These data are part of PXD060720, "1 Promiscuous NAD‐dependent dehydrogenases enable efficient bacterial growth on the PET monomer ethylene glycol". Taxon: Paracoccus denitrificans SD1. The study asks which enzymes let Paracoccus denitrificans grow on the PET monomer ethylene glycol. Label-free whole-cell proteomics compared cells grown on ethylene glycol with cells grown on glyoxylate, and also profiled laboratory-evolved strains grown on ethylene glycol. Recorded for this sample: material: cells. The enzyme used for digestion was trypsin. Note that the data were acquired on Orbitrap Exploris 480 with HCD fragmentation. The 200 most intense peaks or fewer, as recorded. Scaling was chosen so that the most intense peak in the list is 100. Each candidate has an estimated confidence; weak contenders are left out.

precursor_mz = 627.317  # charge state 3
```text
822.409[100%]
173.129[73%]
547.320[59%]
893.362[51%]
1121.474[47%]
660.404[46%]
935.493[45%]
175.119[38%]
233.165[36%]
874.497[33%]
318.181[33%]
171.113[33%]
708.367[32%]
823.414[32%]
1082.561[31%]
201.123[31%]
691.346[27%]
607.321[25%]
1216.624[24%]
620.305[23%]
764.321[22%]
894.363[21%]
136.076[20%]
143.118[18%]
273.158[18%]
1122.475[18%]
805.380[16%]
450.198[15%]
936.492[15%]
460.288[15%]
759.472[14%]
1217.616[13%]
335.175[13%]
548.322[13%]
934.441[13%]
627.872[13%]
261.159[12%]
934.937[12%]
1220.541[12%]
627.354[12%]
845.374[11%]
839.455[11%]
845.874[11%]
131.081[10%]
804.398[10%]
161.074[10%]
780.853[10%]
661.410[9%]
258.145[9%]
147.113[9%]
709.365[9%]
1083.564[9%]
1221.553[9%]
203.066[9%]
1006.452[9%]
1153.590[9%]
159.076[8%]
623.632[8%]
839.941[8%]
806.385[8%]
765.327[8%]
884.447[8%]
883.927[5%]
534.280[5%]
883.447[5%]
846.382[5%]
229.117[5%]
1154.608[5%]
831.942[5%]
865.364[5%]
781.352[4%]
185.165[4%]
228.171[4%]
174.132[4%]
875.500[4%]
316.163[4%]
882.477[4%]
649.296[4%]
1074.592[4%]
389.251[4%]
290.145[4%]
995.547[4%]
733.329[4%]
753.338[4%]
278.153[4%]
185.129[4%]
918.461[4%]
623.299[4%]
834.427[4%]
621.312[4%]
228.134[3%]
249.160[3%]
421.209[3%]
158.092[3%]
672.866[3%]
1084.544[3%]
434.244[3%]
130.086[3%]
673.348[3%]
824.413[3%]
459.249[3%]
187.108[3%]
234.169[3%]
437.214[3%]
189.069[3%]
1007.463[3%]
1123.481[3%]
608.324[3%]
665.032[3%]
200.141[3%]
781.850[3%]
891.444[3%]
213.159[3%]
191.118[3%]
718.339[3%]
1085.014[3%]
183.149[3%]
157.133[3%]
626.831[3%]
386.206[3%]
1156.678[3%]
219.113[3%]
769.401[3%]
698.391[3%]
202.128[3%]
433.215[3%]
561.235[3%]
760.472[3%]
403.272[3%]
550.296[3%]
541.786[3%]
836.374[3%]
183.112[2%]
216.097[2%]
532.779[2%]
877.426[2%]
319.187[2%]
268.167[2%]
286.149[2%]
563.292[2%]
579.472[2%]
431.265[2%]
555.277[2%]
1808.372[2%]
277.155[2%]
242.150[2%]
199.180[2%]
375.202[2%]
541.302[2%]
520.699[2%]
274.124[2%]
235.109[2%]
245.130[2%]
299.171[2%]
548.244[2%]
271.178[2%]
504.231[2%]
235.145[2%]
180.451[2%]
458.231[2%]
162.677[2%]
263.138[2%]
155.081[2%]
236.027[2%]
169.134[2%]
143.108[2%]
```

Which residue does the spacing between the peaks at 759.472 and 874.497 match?
Taking the difference yields 115.025, in agreement with aspartate (D), residue mass 115.027.

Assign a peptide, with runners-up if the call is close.
#1 REFTDDEIDVISATLR (99%)

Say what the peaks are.
- y1, 175.12
- y3, 389.25
- y4, 460.29
- y5, 547.32
- y6, 660.40
- y7, 759.47
- y8, 874.50
- b2, 286.15
- b3, 433.22
- b5, 649.30
- b6, 764.32
- b7, 893.36
- b8, 1006.45
- b9, 1121.47
- b10, 1220.54
- y1-NH3, 158.09
- y2-NH3, 271.18
- y11-H2O^2, 607.32
- a7, 865.36
- y5 M+1, 548.32
- y6 M+1, 661.41
- y7 M+1, 760.47
- b6 M+1, 765.33
- y8 M+1, 875.50
- b7 M+1, 894.36
- b8 M+1, 1007.46
- b9 M+1, 1122.48
- b9 M+2, 1123.48
- b10 M+1, 1221.55
Apparently also in the isolation window: VAFINTGFLDR [z=2] - b2 171.11, y2 290.15, b3 318.18, b4 431.27, y4 550.30, y6 708.37, y7 822.41, y8 935.49, y9 1082.56